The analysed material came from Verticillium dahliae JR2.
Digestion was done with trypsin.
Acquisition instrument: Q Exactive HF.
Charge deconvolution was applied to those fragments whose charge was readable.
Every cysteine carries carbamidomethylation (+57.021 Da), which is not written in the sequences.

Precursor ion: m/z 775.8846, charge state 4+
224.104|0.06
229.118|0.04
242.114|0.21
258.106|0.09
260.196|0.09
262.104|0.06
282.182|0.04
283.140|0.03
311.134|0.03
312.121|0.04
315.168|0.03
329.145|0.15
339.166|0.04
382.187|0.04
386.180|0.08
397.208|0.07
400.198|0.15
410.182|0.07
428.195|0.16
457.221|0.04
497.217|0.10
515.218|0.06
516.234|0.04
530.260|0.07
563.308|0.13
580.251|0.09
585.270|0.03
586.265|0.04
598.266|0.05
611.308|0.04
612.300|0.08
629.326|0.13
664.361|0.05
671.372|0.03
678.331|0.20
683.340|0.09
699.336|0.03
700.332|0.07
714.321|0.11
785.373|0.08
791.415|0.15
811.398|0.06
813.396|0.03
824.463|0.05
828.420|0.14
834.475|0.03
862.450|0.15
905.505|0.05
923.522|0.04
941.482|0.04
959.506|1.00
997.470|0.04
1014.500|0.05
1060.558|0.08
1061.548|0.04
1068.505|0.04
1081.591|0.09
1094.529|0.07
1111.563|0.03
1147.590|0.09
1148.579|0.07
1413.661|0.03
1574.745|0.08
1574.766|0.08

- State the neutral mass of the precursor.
  First m/z − 1.00728, then × 4: 3099.509 Da.

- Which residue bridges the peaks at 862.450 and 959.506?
  For a gap of 97.056, the match is proline (P), with residue mass 97.053.

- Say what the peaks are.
  260.196 is y2, 563.308 is y5, 678.331 is y6, 791.415 is y7, 862.450 is y8, 959.506 is y9, 1060.558 is y10, 1147.590 is y11, 1574.766 is y15, 315.168 is b3, 530.260 is b5, 629.326 is b6, 828.420 is b8, 1014.500 is b9, 1413.661 is b13, 941.482 is y9-H2O, 611.308 is b6-H2O, 612.300 is b6-NH3, 683.340 is b7-NH3, 811.398 is b8-NH3, 997.470 is b9-NH3, 1068.505 is b10-NH3, 224.104 is internal PGS-H2O, 229.118 is internal ID, 242.114 is internal PGS, 258.106 is internal QE, 282.182 is internal AIP, 311.134 is internal AQE-H2O, 329.145 is internal AQE, 386.180 is internal AQW, 397.208 is internal PAID, 428.195 is internal PGSW, 457.221 is internal AQWA

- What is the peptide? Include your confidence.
  LSNSQVAQWAQEAIPGSWSTPAIDSSELK
Est. probability: 99%

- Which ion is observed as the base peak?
  m/z: 959.506 | Ion: y9 | Description: the last 9 residues (PAIDSSELK), charge 1+

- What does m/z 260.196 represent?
  m/z 260.196 represents y2, namely the last 2 residues (LK), charge 1+.

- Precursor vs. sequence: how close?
  The calculated m/z equals 775.8860; accordingly, the error equals -1.8 ppm.

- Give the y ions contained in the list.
  y2, y5, y6, y7, y8, y9, y10, y11 and y15.